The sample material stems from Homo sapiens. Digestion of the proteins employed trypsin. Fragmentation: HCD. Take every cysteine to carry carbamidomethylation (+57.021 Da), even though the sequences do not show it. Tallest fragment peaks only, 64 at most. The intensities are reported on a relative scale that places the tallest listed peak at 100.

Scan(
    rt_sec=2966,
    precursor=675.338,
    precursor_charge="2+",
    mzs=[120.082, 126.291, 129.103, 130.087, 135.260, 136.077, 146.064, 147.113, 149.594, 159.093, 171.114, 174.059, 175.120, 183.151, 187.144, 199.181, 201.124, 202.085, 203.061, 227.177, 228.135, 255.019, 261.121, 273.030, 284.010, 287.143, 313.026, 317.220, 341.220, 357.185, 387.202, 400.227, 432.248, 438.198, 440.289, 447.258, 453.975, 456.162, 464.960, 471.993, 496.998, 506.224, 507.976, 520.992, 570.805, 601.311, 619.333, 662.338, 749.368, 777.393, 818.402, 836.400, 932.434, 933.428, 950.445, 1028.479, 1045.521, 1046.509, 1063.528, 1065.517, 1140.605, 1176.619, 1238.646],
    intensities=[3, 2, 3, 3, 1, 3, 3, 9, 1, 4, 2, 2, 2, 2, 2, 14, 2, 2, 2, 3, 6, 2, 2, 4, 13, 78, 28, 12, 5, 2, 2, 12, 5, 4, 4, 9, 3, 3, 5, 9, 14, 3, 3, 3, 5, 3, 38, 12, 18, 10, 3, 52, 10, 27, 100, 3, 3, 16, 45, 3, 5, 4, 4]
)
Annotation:
- 147.11: y1
- 317.22: y3
- 432.25: y4
- 662.34: y6
- 749.37: y7
- 836.40: y8
- 950.45: y9
- 1063.53: y10
- 1176.62: y11
- 174.06: b1
- 287.14: b2
- 400.23: b3
- 601.31: b5
- 129.10: y1-H2O
- 130.09: y1-NH3
- 818.40: y8-H2O
- 932.43: y9-H2O
- 933.43: y9-NH3
- 1045.52: y10-H2O
- 1046.51: y10-NH3
- 146.06: a1
- 171.11: int GI
- 199.18: int IL-CO
- 227.18: int IL
- 228.14: int LN
- 341.22: int ILN
Peptide: (+42.01)-MILNSSTEDGIK (confidence 0.99)
Mods: acetylation on the N-terminus; Theoretical neutral mass: 1348.6544 Da; Bonds covered: 9 of 11; Organism: Homo sapiens; Stretches of unproven order: T7-E8, G10-I11